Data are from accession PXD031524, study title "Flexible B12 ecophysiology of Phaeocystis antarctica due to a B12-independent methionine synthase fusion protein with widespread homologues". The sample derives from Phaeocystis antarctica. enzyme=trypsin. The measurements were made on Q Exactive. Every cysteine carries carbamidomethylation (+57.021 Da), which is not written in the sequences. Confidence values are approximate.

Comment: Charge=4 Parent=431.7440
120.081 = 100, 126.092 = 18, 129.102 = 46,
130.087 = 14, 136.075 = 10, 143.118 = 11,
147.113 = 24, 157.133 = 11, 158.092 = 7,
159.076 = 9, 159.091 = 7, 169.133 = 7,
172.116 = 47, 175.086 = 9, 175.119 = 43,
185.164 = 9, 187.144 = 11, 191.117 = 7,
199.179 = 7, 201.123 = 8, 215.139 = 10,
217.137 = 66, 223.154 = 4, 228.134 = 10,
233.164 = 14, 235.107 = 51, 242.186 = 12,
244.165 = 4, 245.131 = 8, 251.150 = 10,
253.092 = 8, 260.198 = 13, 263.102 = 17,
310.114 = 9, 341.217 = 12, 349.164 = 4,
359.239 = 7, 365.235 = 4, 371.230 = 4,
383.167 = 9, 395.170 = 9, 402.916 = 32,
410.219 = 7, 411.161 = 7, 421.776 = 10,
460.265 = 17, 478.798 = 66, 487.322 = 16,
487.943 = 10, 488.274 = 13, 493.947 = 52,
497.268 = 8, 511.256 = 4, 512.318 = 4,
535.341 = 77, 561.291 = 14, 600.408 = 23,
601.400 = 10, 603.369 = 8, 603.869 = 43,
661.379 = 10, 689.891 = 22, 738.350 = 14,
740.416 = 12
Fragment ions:
- y(1) +R, 175.119
- y(3) +LA, 359.239
- y(6)++ +AK(me3)E, 365.235
- y(7)++ +I, 421.776
- y(8)++ +N, 478.798
- y(9)++ +L, 535.341
- y(10)++ +H, 603.869
- y(10)+++, 402.916
- y(11)++ +D, 661.379
- y(12)++ +G, 689.891
- y(12)+++, 460.265
- y(13)++ +T, 740.416
- y(13)+++, 493.947
- b(2) +MI, 245.131
- y(1)-NH3, 158.092
- a(2), 217.137
- internal TG, 159.076
- internal IT-CO, 187.144
- internal IT, 215.139
- internal HL-CO, 223.154
- internal LN, 228.134
- internal AK(me3), 242.186
- internal HL, 251.150
- internal DH, 253.092
- internal GDH, 310.114
- internal LNI, 341.217
- internal AK(me3)E, 371.230
- internal TGDH, 411.161
Peptide: MITGDHLNIAK(me3)ELAR (0.85)
Mods: trimethylation on K11
Calculated mass: 1722.9451 Da
Precursor mass error: +1.1 ppm
Cleavages seen: 10 of 14
From protein: Plasma membrane ATPase (PANT1444_LOCUS19068, A0A7S0I0Q1)
Stretches of unproven order: M1-I2, A10-E12, L13-A14